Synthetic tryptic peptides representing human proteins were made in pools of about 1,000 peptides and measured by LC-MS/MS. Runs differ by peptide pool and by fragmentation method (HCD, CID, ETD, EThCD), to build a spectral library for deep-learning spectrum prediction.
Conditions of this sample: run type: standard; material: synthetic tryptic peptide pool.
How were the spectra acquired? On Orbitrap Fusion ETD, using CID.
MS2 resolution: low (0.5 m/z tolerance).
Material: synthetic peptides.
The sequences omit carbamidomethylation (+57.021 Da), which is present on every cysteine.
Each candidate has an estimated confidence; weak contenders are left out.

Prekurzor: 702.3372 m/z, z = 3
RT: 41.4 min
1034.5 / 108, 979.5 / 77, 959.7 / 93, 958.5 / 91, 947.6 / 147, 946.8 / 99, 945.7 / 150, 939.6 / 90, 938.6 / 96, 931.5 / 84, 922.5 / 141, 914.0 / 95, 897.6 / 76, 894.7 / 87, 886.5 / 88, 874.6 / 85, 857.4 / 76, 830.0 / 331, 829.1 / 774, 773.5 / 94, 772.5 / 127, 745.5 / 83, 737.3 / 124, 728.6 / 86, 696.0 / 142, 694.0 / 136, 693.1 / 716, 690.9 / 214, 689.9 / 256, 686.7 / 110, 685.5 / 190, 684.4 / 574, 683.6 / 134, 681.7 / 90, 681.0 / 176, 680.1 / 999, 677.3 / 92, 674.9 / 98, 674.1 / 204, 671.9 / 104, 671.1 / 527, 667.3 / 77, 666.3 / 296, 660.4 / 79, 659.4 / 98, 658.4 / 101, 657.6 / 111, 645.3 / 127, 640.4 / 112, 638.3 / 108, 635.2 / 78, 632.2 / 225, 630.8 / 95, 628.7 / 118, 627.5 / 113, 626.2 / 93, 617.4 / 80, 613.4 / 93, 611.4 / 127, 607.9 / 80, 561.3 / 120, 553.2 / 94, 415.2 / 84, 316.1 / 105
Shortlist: {"DASKENGAGQICELADALSR": "near certain"}
Chemical formula: C84H141N27O34S
Theoretical neutral mass: 2103.9855 Da
Precursor mass error: +2.0 ppm
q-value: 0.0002
Measured neutral mass: 2103.990 Da
Residues whose order the peaks leave open: D1-N6, G7-G9, D16-L18, S19-R20
Marked peaks: 561.3 y5+ | 632.2 y6+ | 745.5 y7+ | 874.6 y8+ | 1034.5 y9+ | 638.3 y11++ | 645.3 b6+ | 958.5 b10+ | 737.3 b14++ | 922.5 b18++ | 684.4 b7-H2O+ | 617.4 a6+ | 685.5 b7-H2O+ isotope